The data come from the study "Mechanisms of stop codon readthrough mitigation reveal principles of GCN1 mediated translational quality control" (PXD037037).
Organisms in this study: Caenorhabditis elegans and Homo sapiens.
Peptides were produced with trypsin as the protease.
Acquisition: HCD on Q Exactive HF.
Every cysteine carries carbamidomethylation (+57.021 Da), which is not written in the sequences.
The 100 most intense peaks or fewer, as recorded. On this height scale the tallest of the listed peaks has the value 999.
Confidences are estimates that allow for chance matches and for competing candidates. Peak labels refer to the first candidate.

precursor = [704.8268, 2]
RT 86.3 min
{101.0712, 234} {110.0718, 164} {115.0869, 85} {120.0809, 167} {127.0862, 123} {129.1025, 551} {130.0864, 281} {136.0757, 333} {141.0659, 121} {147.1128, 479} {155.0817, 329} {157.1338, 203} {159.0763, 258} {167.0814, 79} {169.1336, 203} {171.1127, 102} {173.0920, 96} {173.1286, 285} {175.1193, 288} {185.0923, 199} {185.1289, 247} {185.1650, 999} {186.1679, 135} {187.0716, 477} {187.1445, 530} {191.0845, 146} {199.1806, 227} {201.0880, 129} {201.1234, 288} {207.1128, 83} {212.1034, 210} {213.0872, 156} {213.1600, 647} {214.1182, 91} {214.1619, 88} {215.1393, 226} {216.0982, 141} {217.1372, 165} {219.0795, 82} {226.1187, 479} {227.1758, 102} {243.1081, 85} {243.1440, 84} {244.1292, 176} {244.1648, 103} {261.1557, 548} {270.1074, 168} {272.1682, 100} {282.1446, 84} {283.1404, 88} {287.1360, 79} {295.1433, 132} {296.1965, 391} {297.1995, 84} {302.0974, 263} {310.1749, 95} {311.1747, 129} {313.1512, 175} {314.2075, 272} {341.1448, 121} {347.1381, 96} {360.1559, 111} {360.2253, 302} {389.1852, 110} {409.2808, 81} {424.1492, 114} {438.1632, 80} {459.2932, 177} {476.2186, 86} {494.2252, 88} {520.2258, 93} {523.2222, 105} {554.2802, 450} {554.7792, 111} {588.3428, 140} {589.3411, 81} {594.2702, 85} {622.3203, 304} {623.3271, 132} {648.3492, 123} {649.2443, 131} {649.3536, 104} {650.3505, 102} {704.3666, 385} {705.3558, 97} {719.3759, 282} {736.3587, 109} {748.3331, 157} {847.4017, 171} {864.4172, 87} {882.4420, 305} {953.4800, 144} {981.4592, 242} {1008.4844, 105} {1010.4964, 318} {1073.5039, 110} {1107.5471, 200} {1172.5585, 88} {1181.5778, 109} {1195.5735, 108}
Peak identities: 129.1025 = y1-H2O, 130.0864 = y1-NH3, 136.0757 = Y immonium, 147.1128 = y1, 159.0763 = a2, 187.0716 = b2, 226.1187 = internal PGA, 243.1440 = y2-H2O, 244.1292 = y2-NH3, 261.1557 = y2, 270.1074 = internal DPG, 302.0974 = b3, 341.1448 = internal DPGA, 360.2253 = y3, 389.1852 = internal PGAY, 438.1632 = b5-H2O, 459.2932 = y4, 520.2258 = internal PGAYM, 523.2222 = internal YMEV, 554.2802 = y10++, 554.7792 = y10++ isotope, 588.3428 = y5, 589.3411 = y5 isotope, 719.3759 = y6, 882.4420 = y7, 953.4800 = y8, 1010.4964 = y9, 1107.5471 = y10
Rank 1: ADDPGAYMEVVNK
Match probability: 0.99
Modified residues: none
Calculated mass: 1407.6340 Da
Mass error: +3.6 ppm
Intensity explained: 36%
Bonds covered: 11 of 12
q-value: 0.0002
Protein's organism: Caenorhabditis elegans
Neutral mass: 1407.639 Da